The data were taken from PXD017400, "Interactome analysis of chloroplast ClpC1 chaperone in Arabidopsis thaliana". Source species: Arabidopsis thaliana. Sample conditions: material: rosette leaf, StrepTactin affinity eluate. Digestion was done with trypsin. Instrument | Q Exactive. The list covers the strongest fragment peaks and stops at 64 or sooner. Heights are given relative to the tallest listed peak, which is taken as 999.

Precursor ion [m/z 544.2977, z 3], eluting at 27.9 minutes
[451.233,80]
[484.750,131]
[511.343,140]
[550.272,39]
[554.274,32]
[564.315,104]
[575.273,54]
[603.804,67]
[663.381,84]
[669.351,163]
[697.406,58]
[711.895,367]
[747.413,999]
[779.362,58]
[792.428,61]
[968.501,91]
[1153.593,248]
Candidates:
- HALRPTYEVLFER, 0.99
Modified residues: none; Calculated monoisotopic mass: 1629.8627 Da; Share of listed intensity explained: 78%; Bond coverage: 7 of 12; Measured neutral mass: 1629.871 Da; Order not shown by the fragments: L3-R4, P5-Y7, F11-R13
Peak annotations: y3 at 451.233 | y4 at 564.315 | y5 at 663.381 | y6 at 792.428 | y9 at 1153.593 | y11²⁺ at 711.895 | y12²⁺ at 747.413 | b8 at 968.501 | b8²⁺ at 484.750